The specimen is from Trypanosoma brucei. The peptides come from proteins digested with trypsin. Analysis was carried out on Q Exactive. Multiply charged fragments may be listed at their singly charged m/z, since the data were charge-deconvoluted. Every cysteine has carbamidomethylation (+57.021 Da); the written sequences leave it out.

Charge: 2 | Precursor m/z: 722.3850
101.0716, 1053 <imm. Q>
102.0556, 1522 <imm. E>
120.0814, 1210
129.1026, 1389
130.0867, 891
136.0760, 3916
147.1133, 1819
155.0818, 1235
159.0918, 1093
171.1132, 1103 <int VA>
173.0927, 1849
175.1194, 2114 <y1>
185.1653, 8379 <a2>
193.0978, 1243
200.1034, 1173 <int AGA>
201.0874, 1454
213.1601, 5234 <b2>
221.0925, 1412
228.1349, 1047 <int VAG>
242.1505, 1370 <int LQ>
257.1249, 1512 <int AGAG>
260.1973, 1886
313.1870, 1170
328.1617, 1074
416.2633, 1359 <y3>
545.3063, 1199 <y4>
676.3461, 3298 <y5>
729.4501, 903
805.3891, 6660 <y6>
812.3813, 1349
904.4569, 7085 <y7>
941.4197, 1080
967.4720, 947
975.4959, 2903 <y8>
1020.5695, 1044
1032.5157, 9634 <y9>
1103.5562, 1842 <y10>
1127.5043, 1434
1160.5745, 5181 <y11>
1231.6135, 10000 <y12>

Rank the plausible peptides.
* LVAGAGAVEMELQR (0.99)

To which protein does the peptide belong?
CCT-theta (Tb10.6k15.2330, Q38AE5), residues 403 to 416.

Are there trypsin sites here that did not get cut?
No, none.

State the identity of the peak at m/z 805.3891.
The peak at m/z 805.3891 is assigned to y6, which represents the last 6 residues (EMELQR), charge 1+.